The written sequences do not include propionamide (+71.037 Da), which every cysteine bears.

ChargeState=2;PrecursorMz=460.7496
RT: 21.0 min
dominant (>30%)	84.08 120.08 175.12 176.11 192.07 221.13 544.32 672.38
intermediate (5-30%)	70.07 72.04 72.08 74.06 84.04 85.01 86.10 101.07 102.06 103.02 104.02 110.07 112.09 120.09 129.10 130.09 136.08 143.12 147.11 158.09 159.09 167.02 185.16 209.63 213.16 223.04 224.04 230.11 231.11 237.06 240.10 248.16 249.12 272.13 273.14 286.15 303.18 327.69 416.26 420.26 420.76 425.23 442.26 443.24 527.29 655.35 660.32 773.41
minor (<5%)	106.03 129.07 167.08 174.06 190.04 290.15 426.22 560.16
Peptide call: FTQQLQR
Chance of being right: 0.99
Competing matches: n/a
Modified residues: none
Mass error: -3.2 ppm
Intensity explained: 42%
Backbone bonds with an ion: 5 of 6
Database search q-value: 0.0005
Protein's organism: Mus musculus
Neutral mass: 919.485 Da
Order not shown by the fragments: F1-T2
Identified fragments: immonium T 74.06 | immonium Q-NH3 84.04 | immonium L/I 86.10 | immonium Q 101.07 | immonium R-NH3 112.09 | immonium F 120.08 | y1-NH3 158.09 | y1 175.12 | a2 221.13 | b2-H2O 231.11 | b2 249.12 | y2-NH3 286.15 | y2 303.18 | y3 416.26 | y4-NH3 527.29 | y4 544.32 | y5-NH3 655.35 | y5 672.38

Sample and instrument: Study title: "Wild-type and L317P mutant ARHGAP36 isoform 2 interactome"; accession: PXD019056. Organism of origin: Mus musculus. Experimental condition: strain: NIH-3T3; material: fibroblast cells; treatment: retroviral transduction of ARHGAP36-LAP; time: 24 hours after transduction; medium: DMEM with 10% calf serum; extract: LAP tandem affinity purification (anti-GFP and S-protein beads), on-bead digest. Digestion was done with trypsin.